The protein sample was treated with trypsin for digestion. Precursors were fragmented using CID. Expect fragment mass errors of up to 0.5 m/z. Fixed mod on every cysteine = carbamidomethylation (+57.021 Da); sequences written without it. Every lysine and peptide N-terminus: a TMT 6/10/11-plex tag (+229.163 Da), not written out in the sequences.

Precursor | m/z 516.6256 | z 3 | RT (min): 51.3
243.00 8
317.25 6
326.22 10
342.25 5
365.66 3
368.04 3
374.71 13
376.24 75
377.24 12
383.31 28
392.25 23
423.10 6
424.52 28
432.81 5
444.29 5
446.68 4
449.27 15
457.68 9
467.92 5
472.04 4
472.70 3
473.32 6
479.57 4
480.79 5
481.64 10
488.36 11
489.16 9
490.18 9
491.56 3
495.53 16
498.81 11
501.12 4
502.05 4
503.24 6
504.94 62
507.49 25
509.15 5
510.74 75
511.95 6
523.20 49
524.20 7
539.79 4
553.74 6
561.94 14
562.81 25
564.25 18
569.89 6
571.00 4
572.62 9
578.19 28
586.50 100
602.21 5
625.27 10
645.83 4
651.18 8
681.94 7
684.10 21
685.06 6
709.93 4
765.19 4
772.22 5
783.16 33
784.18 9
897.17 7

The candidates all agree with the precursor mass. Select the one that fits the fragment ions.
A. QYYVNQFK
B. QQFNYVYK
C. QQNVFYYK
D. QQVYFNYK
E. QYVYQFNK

A
The number of matched b and y ions is 10 for A, 2 for B, 2 for C, 2 for D and 5 for E.

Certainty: 98%
Explained peaks: [(326.22, "y3++"), (376.24, "y1"), (377.24, "y1 isotope"), (383.31, "y4++ or b4-H2O++"), (392.25, "b4++"), (432.81, "y5++"), (449.27, "b5++"), (510.74, "parent-H2O+++"), (523.20, "y2"), (524.20, "y2 isotope"), (586.50, "b7++"), (651.18, "y3"), (684.10, "b3"), (685.06, "b3 isotope"), (783.16, "b4"), (784.18, "b4 isotope"), (897.17, "b5")]